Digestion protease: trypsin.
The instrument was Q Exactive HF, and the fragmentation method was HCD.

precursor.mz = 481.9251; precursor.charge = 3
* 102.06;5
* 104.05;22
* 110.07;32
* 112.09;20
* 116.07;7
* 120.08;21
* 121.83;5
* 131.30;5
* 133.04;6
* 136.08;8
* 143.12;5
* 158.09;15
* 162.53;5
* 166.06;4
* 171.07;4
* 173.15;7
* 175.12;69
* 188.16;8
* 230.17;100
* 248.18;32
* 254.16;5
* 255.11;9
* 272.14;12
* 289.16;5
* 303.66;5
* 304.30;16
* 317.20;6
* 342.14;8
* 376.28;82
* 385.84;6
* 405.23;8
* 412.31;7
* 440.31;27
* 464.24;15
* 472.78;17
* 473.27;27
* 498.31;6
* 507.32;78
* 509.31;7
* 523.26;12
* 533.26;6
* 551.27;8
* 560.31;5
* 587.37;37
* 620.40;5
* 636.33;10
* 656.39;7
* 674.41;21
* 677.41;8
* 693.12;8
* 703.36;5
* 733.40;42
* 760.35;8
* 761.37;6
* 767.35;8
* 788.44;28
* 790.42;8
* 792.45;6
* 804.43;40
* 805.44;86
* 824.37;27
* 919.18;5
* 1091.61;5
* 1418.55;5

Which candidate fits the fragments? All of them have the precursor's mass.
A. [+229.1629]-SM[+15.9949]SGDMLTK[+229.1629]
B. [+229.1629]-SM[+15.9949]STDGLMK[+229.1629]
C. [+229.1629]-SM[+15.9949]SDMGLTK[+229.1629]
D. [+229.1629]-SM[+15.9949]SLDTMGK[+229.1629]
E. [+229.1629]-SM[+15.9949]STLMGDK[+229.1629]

Option B. Matching the b and y ions to the spectrum gives 4 for A, 10 for B, 4 for C, 4 for D and 5 for E.

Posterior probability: 99%
What each peak is: intact tag at 230.17, y1 at 376.28, y2 at 507.32, b6 at 824.37, M immonium at 104.05, b2 at 464.24, b3 at 551.27, b5 at 767.35, y5 at 792.45, b1 at 317.20, b3-H2O at 533.26, y2^2 at 254.16, y3 at 620.40